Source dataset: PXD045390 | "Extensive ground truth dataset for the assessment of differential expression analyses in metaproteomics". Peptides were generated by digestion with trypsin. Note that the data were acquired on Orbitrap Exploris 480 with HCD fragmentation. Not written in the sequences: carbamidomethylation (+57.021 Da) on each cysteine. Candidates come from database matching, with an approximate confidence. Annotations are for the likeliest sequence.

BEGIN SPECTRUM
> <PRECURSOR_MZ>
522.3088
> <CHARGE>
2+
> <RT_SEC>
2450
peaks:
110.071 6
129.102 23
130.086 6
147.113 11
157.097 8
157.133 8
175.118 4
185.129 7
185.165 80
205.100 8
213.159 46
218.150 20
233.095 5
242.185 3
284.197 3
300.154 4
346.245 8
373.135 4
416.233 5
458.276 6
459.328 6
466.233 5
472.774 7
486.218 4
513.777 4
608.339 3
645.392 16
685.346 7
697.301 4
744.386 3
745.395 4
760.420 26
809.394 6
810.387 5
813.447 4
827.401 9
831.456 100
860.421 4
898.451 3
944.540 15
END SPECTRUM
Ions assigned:
831.46  y8+
185.17  a2+
213.16  b2+
760.42  y7+
129.10  y1-H2O+
218.15  y2+
645.39  y6+
944.54  y9+
147.11  y1+
157.13  internal-LA-CO
346.25  y3+
185.13  internal-LA
472.77  y9++
459.33  y4+
130.09  y1-NH3+
416.23  y8++
813.45  y8-H2O+
373.14  internal-ADGE
300.15  internal-LAD
242.19  internal-IK
284.20  b3+
Leading candidate: VLADGEIKAK
Confidence: about even
Other possibilities: VLADGELKAK (about even)